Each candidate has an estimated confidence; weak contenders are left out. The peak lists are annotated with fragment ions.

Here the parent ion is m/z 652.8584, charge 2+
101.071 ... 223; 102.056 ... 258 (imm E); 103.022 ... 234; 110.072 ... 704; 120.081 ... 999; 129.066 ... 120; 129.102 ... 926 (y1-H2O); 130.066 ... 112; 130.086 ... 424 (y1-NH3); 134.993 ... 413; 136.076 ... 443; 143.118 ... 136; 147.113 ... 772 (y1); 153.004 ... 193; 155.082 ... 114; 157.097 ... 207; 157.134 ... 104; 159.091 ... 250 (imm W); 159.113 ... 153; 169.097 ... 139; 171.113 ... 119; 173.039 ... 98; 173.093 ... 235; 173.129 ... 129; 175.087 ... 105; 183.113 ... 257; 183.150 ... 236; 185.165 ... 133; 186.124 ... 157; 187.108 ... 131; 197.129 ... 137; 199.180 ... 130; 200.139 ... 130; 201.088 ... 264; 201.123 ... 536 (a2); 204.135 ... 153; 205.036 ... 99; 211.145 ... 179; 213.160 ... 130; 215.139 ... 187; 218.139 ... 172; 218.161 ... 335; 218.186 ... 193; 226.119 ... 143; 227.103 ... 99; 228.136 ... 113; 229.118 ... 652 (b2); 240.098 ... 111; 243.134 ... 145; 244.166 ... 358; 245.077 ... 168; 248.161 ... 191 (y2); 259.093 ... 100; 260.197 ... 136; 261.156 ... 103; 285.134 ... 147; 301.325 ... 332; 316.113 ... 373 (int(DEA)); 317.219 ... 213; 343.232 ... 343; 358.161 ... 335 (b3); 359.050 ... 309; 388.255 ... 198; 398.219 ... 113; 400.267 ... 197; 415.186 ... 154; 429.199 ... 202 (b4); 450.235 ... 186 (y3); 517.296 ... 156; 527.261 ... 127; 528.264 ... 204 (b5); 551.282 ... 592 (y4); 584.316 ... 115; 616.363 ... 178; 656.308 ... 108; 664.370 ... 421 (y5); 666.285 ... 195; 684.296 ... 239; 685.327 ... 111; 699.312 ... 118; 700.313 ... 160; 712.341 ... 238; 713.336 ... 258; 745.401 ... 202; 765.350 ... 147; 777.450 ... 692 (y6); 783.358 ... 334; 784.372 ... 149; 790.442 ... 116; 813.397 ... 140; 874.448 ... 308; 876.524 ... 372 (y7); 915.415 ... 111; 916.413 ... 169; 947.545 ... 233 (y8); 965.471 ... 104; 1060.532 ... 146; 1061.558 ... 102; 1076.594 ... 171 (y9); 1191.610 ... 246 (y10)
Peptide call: IDEAVLITW(ox)TK
Conf.: fairly high
Chemical formula: C60H97N13O19; Theoretical neutral mass: 1303.7024 Da; Precursor error: -0.1 ppm; Bonds covered: 10 of 10; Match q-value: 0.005; Taxon: Mus musculus; Neutral mass: 1303.702 Da; Residues whose order the peaks leave open: none

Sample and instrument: This sample is of Mus musculus origin. Experimental condition: strain: C57BL/10J; extract: SDS lysate, MED FASP LysC and trypsin digest. The digestion used trypsin. Mass spectrometer Q Exactive HF, fragmentation HCD.